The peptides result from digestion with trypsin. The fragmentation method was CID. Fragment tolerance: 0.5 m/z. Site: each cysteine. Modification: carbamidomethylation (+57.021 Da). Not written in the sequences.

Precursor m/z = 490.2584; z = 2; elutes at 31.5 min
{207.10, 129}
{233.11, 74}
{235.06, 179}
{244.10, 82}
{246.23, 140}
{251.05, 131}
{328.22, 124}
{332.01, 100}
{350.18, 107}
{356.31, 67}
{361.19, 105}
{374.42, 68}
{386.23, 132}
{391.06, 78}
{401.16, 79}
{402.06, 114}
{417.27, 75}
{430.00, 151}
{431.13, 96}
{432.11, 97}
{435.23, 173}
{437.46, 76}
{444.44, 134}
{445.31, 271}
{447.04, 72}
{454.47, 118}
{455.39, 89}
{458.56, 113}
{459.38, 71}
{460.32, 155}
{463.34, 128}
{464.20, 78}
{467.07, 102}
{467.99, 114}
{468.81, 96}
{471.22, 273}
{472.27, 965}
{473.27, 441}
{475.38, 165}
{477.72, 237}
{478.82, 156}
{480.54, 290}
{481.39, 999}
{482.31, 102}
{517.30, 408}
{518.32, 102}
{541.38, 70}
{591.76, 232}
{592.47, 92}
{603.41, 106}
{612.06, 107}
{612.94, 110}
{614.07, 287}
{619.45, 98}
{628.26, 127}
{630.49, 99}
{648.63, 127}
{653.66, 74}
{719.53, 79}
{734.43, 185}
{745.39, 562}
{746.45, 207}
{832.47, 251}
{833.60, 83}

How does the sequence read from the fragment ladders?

At charge 2+, a precursor m/z of 490.2584 gives a neutral mass of 978.502 Da.

Series: y; read from: C-terminus; start: water plus a proton (19.018):
y2 246.23: +227.21 = a gap that may be A + R, or K/Q + V, or L/I + N (this step gives no order)
y3 361.19: +114.96 = D
y4 460.32: +99.13 = V
y5 517.30: +56.98 = G
y6 630.49: +113.19 = L/I
y7 745.39: +114.90 = D
y8 832.47: +87.08 = S
Delta mass, final y ion to intact peptide (MH+): 147.04 = F

b series from the N-terminal end, starting value H+ (1.007):
b2 235.06: +234.05 = a gap that may be A + Y, or F + S, or H + P, or M(+15.99) + S (this step gives no order)
b3 350.18: +115.12 = D
b4 463.34: +113.16 = L/I
b ion 734.43: +271.09 = a gap that may be D + R (this step gives no order)
The last b ion falls 227.07 short of MH+ minus water, which corresponds to a gap that may be A + R, or K/Q + V, or L/I + N (this step gives no order)

What the steps support is FSDLGVD{227.21}; they leave the rest open. L stands for leucine or isoleucine, which have the same mass.

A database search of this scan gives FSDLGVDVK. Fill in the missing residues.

227.21: VK, 227.163 by calculation
Peptide mass: 978.502 Da (calculated).

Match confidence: 99%
What each peak is: precursor-H2O++ at 481.39; y7+ at 745.39; y5+ at 517.30; b4-H2O+ at 445.31; y8+ at 832.47; y7+ iso1 at 746.45; b7+ at 734.43; b2+ at 235.06; y4+ at 460.32; y2+ at 246.23; a2+ at 207.10; b4+ at 463.34; b3+ at 350.18; y3+ at 361.19; y5+ iso1 at 518.32; y6+ at 630.49; y8+ iso1 at 833.60